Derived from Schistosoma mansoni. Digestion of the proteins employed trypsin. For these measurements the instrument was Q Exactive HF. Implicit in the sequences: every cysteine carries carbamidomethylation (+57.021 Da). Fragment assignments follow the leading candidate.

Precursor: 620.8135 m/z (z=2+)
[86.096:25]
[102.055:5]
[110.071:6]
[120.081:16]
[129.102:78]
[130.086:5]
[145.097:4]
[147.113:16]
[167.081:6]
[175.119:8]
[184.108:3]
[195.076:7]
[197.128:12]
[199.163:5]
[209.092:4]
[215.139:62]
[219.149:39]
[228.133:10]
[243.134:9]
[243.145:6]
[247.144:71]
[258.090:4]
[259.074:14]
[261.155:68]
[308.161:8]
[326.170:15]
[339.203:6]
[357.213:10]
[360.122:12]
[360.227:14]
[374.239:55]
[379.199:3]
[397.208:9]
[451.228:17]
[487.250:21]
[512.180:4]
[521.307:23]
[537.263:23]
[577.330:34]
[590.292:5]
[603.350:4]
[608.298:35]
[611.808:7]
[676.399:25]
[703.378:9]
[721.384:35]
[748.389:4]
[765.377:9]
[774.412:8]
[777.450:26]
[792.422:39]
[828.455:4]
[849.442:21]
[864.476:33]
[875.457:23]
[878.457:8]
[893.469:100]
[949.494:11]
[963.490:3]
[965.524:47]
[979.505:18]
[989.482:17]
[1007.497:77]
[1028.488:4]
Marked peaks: imm(L/I) (86.096); y1+ (175.119); b2-H2O+ (258.090); b2-NH3+ (259.074); b3-NH3+ (360.122); y5+ (577.330); precursor-H2O++ (611.808); y6+ (676.399); y7+ (777.450); y8+ (864.476); y9+ (965.524)
Best candidate: QM(ox)TSTVSTLTR
How sure: confident, 99%
PTMs: oxidation on M2; Molecular formula: C49H89N15O20S; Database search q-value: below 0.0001; Protein's organism: Schistosoma mansoni